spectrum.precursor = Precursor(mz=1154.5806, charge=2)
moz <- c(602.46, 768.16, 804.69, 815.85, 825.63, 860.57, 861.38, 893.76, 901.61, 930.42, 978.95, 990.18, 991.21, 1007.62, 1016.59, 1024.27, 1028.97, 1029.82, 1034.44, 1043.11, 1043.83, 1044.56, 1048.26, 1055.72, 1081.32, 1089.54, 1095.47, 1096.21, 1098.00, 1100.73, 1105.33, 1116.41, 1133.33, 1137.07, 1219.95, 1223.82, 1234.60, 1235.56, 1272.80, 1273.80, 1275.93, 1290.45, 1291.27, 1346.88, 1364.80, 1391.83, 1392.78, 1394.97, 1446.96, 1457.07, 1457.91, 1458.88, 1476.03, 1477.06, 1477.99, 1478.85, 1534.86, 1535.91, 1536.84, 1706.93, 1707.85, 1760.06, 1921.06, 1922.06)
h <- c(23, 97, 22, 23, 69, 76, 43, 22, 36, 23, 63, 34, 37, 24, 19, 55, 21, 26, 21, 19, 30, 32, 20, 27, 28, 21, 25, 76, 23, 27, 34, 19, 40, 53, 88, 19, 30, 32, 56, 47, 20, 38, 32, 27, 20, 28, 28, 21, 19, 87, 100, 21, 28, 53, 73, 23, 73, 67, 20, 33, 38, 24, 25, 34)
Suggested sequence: ITISEDDGIRGSTTMETLGALK (very high, 99%)
Mods: none | Elemental formula: C96H166N26O37S | Calculated monoisotopic mass: 2307.1628 Da | Matched intensity: 27% | Source protein: acetyl-CoA C-acyltransferase (CHLRE_17g723650v5, A8J6J6) | Precursor neutral mass: 2307.147 Da
Assignments: 602.46 = y6 | 768.16 = y15²⁺ | 825.63 = y16²⁺ | 991.21 = y19²⁺ | 1098.00 = y21²⁺ | 1100.73 = b10 | 1364.80 = y13 | 1477.99 = y14 | 1478.85 = y14 iso1 | 1534.86 = y15 | 1535.91 = y15 iso1 | 1706.93 = b16 | 1707.85 = b16 iso1 | 1921.06 = b18 | 1922.06 = b18 iso1

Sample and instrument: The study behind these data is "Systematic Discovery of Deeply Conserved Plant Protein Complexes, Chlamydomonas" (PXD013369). Sample organism: Chlamydomonas reinhardtii. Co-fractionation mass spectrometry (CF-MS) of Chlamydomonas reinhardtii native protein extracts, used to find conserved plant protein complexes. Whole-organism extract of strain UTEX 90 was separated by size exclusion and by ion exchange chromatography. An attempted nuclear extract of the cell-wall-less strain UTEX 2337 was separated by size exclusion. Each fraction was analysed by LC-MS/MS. Protease: trypsin. Fragments were measured at unit resolution, so match them within 0.5 m/z.